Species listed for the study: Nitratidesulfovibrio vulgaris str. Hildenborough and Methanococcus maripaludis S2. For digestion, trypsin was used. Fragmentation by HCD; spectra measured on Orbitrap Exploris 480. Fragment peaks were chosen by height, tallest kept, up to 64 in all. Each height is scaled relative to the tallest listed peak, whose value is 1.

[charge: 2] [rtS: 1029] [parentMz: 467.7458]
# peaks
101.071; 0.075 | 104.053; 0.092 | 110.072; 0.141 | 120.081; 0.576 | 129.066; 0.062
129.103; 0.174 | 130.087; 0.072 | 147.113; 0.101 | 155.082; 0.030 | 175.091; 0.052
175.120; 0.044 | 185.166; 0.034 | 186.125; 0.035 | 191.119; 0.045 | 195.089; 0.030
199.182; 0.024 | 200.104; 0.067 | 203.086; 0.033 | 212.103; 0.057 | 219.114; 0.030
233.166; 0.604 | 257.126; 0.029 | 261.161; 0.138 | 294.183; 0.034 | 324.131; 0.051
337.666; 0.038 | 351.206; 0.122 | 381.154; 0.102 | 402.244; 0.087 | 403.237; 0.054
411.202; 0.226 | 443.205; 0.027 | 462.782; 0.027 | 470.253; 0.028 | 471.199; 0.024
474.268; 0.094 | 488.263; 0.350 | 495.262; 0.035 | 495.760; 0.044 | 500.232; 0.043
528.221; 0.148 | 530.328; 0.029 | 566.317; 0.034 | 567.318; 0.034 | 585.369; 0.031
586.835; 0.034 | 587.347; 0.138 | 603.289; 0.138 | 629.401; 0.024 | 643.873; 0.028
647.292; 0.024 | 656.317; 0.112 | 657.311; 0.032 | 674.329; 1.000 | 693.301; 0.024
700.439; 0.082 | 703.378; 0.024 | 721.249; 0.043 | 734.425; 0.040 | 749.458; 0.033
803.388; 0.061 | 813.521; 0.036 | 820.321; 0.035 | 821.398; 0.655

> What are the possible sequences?
LFADHGFK 99%

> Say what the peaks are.
147.113 (y1), 294.183 (y2), 351.206 (y3), 488.263 (y4), 603.289 (y5), 674.329 (y6), 337.666 (y6++), 821.398 (y7), 411.202 (y7++), 261.161 (b2), 129.103 (y1-H2O), 130.087 (y1-NH3), 470.253 (y4-H2O), 656.317 (y6-H2O), 803.388 (y7-H2O), 233.166 (a2), 191.119 (int(FA-CO)), 195.089 (int(HG)), 219.114 (int(FA)), 324.131 (int(ADH)), 381.154 (int(ADHG)), 471.199 (int(FADH)), 110.072 (imm. H), 120.081 (imm. F)

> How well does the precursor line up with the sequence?
With a calculated m/z of 467.7427, the error comes to +6.6 ppm.

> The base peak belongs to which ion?
The peak at m/z 674.329 is the ion y6, which here means the last 6 residues (ADHGFK), charge 1+.

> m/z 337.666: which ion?
The peak at m/z 337.666 comes from y6++, that is, the last 6 residues (ADHGFK), charge 2+.